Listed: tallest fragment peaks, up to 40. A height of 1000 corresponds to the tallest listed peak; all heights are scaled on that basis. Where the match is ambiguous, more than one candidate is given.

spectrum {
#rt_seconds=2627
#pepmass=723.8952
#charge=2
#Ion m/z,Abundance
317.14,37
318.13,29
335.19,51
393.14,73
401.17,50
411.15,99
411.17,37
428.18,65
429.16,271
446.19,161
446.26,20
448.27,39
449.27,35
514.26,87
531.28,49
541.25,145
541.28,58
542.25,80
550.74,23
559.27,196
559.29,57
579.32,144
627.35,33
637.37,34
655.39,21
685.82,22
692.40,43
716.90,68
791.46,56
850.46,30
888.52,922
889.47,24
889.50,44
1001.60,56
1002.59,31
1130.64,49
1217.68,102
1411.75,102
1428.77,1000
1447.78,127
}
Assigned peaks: y3 +TSK (335.19), y4 +L (448.27), y5 +M (579.32), y6 +I (692.40), y7 +V (791.46), y8 +P (888.52), y9 +I (1001.60), y10 +E (1130.64), y11 +S (1217.68), b4 (446.19), b5 +I (559.27), b4-H2O (428.18), b4-NH3 (429.16), b5-NH3 (542.25), b8-H2O (850.46), a5 (531.28), internal TSE (318.13), internal PVIMLT (655.39)
Candidate sequences:
  QTSEIPVIMLTSK 0.99
Chemical formula: C63H111N15O21S; Error: -2.8 ppm; Intensity explained: 52%; Bond coverage: 9 of 12; From protein: Two-component response regulator chvI (chvI, A0A0H3C437); Protein positions: 69-81; Taxon: Caulobacter vibrioides; Order not shown by the fragments: Q1-T2, T11-K13

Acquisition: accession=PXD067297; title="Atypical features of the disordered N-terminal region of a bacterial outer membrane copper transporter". The sample analysed here came from Caulobacter vibrioides NA1000. Sample details: strain: NA1000; medium: PYE. The digestion used trypsin. These spectra were measured on timsTOF Pro.